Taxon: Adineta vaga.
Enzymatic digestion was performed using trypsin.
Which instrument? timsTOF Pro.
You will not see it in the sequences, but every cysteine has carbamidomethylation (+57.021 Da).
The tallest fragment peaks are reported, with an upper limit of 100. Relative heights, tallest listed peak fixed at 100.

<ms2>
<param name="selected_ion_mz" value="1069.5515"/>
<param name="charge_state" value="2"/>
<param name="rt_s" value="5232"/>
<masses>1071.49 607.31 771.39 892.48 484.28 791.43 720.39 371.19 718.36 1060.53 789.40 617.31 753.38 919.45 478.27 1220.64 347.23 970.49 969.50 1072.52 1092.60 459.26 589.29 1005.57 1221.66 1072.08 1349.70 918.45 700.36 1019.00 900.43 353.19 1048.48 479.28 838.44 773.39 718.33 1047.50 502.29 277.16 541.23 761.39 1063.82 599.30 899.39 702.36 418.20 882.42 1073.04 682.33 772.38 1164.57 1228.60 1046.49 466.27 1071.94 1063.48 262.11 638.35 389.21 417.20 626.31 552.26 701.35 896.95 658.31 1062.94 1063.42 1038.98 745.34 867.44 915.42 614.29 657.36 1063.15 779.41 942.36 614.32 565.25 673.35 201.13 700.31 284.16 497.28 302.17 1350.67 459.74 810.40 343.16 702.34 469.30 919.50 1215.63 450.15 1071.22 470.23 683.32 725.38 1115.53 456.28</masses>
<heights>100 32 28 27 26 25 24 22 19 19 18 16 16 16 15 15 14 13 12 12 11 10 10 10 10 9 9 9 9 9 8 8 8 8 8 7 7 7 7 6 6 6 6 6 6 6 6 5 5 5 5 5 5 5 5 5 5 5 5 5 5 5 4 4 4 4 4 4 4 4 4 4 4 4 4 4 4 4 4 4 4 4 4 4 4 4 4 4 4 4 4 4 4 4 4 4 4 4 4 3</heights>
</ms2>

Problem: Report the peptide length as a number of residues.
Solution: 20 residues in total.

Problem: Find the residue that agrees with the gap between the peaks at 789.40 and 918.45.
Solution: The gap is 129.05, which matches glutamate (E), residue mass 129.04.

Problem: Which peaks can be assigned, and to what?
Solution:
201.13 → b_2
284.16 → b_3-18
302.17 → b_3
347.23 → y_3
371.19 → b_4-18
389.21 → b_4
417.20 → TSID internal
478.27 → y_4
484.28 → b_5-18
502.29 → b_5
599.30 → b_6-18
607.31 → y_5
617.31 → b_6
700.36 → b_7-18
702.36 → y_13-17^2
718.36 → b_7
720.39 → y_6
761.39 → y_14^2
771.39 → b_8-18
789.40 → b_8
791.43 → y_7
810.40 → y_15-17^2
892.48 → y_8
900.43 → b_9-18
918.45 → b_9
969.50 → y_18^2
1005.57 → y_9
1046.49 → b_10
1060.53 → prec-18^2
1092.60 → y_10
1115.53 → b_11-18
1220.64 → y_11
1228.60 → b_12-18
1349.70 → y_12

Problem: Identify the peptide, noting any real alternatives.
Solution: SITSIDTAEQSLTALEMISK
Estimated probability: 99%

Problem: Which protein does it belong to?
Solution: E3 ubiquitin-protein ligase (EDS130_LOCUS11266, A0A814BRK7, Adineta ricciae), residues 465 to 484 (not unique: other genes encoding it, 8).

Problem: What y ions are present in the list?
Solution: y3, y4, y5, y6, y7, y8, y9, y10, y11, y12, y14 and y18.